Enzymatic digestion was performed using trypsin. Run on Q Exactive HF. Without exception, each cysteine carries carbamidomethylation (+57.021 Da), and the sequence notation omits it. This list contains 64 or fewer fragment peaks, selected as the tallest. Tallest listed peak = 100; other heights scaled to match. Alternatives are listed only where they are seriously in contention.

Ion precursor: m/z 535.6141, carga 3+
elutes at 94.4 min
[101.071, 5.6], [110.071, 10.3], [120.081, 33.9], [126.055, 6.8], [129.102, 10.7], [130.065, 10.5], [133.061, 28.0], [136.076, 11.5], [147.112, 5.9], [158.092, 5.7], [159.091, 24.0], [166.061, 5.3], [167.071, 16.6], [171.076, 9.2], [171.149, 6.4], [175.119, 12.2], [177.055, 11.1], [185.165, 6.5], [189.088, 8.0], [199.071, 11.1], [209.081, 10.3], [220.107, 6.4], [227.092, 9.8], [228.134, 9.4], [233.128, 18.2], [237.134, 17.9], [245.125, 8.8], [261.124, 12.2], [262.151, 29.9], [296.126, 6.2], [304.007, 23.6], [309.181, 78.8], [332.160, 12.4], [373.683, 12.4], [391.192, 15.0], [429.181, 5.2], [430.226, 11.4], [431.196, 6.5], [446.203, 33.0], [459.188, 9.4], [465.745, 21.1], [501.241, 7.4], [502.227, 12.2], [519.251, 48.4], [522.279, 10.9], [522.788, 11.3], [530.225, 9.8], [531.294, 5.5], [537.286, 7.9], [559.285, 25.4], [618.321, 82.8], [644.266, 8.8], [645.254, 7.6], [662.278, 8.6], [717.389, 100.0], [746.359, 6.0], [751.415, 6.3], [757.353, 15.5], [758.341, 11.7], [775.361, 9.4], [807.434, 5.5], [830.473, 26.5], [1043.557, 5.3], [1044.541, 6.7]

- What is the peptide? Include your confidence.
  ESPYANILVVQESR, 99%

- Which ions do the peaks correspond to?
  y1 at 175.119, y2 at 262.151, y3 at 391.192, y4 at 519.251, y5 at 618.321, y6 at 717.389, y7 at 830.473, b6 at 662.278, b7 at 775.361, y1-NH3 at 158.092, y2-NH3 at 245.125, y4-H2O at 501.241, y4-NH3 at 502.227, b2-H2O at 199.071, b3-H2O at 296.126, b4-H2O at 459.188, b5-H2O at 530.225, b6-H2O at 644.266, b6-NH3 at 645.254, b7-H2O at 757.353, b7-NH3 at 758.341, a2 at 189.088, int. NI at 228.134, int. PY-CO at 233.128, int. PY at 261.124, int. PYA at 332.160, int. PYAN at 446.203, int. PYANI at 559.285, Q immonium at 101.071, Y immonium at 136.076

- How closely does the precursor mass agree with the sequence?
  The calculated m/z equals 535.6141; accordingly, the error equals -0.1 ppm.

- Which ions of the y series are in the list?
  y1, y2, y3, y4, y5, y6 and y7.